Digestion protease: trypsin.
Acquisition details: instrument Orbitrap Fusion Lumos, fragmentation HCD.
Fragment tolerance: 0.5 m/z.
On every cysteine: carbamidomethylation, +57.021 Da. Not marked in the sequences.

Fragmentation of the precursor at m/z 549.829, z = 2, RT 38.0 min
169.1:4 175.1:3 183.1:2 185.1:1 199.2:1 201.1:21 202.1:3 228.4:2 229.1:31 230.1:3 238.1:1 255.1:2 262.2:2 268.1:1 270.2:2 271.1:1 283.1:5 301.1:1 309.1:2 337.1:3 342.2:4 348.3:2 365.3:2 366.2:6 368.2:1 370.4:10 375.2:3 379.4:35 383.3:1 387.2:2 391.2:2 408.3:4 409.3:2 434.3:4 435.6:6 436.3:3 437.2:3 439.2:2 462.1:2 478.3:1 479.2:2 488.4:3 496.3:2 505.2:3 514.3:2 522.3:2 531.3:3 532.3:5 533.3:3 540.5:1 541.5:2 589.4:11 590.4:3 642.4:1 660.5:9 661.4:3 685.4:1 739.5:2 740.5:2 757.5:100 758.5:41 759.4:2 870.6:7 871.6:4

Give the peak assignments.
175.1: y1 +R, 375.2: y3 +IS, 488.4: y4 +L, 589.4: y5 +T, 660.5: y6 +A, 757.5: y7 +P, 379.4: y7^2, 870.6: y8 +L, 229.1: b2 +DL, 342.2: b3 +L, 740.5: y7-17, 370.4: y7-18^2, 201.1: a2, 590.4: y5+i, 661.4: y6+i, 758.5: y7+i, 871.6: y8+i

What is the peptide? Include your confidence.
DLLPATLISR - 99%

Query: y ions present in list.
y1, y3, y4, y5, y6, y7 and y8.

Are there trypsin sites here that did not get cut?
Missed cleavages: none.